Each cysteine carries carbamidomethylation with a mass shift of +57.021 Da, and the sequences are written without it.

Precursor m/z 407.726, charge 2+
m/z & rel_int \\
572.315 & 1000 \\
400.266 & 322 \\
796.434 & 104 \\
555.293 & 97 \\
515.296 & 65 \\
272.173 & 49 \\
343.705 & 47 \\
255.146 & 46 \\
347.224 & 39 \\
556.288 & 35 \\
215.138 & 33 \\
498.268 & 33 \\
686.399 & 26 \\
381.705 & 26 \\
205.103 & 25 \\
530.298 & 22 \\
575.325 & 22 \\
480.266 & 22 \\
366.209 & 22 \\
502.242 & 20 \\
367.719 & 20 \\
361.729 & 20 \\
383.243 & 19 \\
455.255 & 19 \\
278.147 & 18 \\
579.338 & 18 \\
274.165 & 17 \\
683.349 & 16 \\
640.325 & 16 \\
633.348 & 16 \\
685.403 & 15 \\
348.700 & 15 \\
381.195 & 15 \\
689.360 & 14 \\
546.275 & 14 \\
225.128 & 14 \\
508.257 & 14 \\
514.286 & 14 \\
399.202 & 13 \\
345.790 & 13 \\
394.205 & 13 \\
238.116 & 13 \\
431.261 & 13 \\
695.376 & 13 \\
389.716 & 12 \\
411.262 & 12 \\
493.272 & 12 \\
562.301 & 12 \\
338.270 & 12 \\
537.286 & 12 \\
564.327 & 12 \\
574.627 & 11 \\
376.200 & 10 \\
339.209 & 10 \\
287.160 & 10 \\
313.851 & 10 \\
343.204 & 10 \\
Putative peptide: EIGDKPR, 99%
Elemental formula: C34H59N11O12 | Monoisotopic mass: 813.4345 Da | Bond coverage: 6 of 6 | Measured neutral mass: 813.437 Da | Residues the ladder does not order: none
Matched peaks: a2 = 215.138; y2-17 = 255.146; y2 = 272.173; y5-17^2 = 278.147; y6^2 = 343.204; y3-17 = 383.243; y3 = 400.266; y4-17 = 498.268; y4 = 515.296; y5-17 = 555.293; y5 = 572.315; b6 = 640.325; y6 = 685.403

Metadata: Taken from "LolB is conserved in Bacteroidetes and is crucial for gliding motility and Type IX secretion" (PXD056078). In terms of species, the sample is from Flavobacterium johnsoniae. Digestion of the proteins employed trypsin. MS/MS acquired on timsTOF Pro.